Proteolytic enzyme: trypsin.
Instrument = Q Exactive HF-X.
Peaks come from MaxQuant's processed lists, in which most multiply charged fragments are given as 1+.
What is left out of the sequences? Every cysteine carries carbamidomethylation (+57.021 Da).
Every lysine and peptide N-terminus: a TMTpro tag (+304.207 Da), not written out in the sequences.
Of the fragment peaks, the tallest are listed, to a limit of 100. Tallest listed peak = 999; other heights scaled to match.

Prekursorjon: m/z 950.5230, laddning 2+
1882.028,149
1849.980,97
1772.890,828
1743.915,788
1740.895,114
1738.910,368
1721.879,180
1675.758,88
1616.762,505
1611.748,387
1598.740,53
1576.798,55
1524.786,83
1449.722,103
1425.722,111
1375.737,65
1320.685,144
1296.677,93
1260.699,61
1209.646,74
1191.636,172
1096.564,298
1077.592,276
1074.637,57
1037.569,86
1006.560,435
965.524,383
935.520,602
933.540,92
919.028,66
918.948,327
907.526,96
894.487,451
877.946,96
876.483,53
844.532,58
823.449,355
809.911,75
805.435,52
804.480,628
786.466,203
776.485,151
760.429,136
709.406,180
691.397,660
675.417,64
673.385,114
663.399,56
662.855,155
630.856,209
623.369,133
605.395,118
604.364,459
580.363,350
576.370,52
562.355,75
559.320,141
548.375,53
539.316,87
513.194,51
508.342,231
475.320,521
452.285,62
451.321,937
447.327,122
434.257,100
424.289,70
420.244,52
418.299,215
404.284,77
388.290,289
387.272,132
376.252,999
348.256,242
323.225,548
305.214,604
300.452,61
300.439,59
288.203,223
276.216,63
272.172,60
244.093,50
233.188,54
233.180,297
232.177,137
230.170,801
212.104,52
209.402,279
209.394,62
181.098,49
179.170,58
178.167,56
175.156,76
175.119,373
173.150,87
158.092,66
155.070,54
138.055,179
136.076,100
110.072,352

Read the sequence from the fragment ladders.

At charge 2+, a precursor m/z of 950.5230 gives a neutral mass of 1899.031 Da.

y series, read from the C-terminus, beginning at water plus a proton (19.018):
y1 451.321: +432.303 = K(+304.21)
y2 580.363: +129.042 = E
y3 709.406: +129.043 = E
y4 823.449: +114.043 = N
y5 894.487: +71.038 = A
y6 965.524: +71.037 = A
y7 1096.564: +131.040 = M
y8 1209.646: +113.082 = L/I
y9 1296.677: +87.031 = S
y10 1425.722: +129.045 = E
y11 1524.786: +99.064 = V
Mass difference, last y ion to MH+: 375.25 = A with the terminal +304.21

With a proton (1.007) as the starting point, the b ladder from the N-terminus reads:
b1 376.252: +375.245 = A with the terminal +304.21
b2 475.320: +99.068 = V
b3 604.364: +129.044 = E
b4 691.397: +87.033 = S
b5 804.480: +113.083 = L/I
b6 935.520: +131.040 = M
b7 1006.560: +71.040 = A
b8 1077.592: +71.032 = A
b9 1191.636: +114.044 = N
b10 1320.685: +129.049 = E
b11 1449.722: +129.037 = E
Mass difference, last b ion to MH+ minus H2O: 432.31 = K(+304.21)

The match is AVESLMAANEEK (calculated mass 1899.027 Da). The ladders do not distinguish L from I.

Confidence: near certain, 99%
Peak assignments: 244.093 int. NE, 305.214 cleaved tag, 348.256 a1, 376.252 b1, 447.327 a2, 451.321 y1, 475.320 b2, 562.355 y2-H2O, 576.370 a3, 580.363 y2, 604.364 b3, 663.399 a4, 673.385 b4-H2O, 691.397 b4, 709.406 y3, 776.485 a5, 786.466 b5-H2O, 804.480 b5, 805.435 y4-H2O, 823.449 y4, 876.483 y5-H2O, 894.487 y5, 907.526 a6, 935.520 b6, 965.524 y6, 1006.560 b7, 1077.592 b8, 1096.564 y7, 1191.636 b9, 1209.646 y8, 1296.677 y9, 1320.685 b10, 1425.722 y10, 1449.722 b11, 1524.786 y11